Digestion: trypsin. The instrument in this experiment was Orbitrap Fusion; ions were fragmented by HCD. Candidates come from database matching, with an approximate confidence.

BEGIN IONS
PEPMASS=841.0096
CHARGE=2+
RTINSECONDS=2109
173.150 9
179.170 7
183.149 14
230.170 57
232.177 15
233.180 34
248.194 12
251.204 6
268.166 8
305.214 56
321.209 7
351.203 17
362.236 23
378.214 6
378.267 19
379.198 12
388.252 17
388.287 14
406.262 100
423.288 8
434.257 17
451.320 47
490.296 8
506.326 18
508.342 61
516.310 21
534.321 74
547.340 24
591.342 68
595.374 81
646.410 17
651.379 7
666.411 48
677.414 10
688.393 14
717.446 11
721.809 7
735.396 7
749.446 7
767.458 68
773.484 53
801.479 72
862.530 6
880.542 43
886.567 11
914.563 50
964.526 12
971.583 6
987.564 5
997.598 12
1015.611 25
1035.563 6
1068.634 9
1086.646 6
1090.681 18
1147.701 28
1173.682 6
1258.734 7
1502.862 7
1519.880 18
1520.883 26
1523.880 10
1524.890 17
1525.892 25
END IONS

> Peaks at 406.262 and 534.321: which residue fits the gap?
Between the peaks lies a gap of 128.059, matching glutamine (Q), for which the residue mass is 128.059.

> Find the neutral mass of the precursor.
It comes to 1680.005 Da, via (m/z − 1.00728) × 2.

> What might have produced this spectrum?
[TMTpro]-TQGPILTASGK[TMTpro] [almost certain]

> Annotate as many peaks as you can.
- internal GPI, 268.166
- intact tag, 305.214
- a1, 378.267
- b1, 406.262
- y1, 451.320
- a2, 506.326
- y2, 508.342
- b2-H2O, 516.310
- b2, 534.321
- b3, 591.342
- y3, 595.374
- y4, 666.411
- b4, 688.393
- y5-H2O, 749.446
- y5, 767.458
- a5, 773.484
- b5, 801.479
- y6-H2O, 862.530
- y6, 880.542
- a6, 886.567
- b6, 914.563
- b7-H2O, 997.598
- b7, 1015.611
- b8-H2O, 1068.634
- b8, 1086.646
- y8, 1090.681
- y9, 1147.701
- b9, 1173.682
- y10-NH3, 1258.734

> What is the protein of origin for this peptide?
Spermatid perinuclear RNA-binding protein (Strbp, A0ABK0M762), residues 539 to 549.

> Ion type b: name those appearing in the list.
b1, b2, b3, b4, b5, b6, b7, b8 and b9.

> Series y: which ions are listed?
y1, y2, y3, y4, y5, y6, y8 and y9.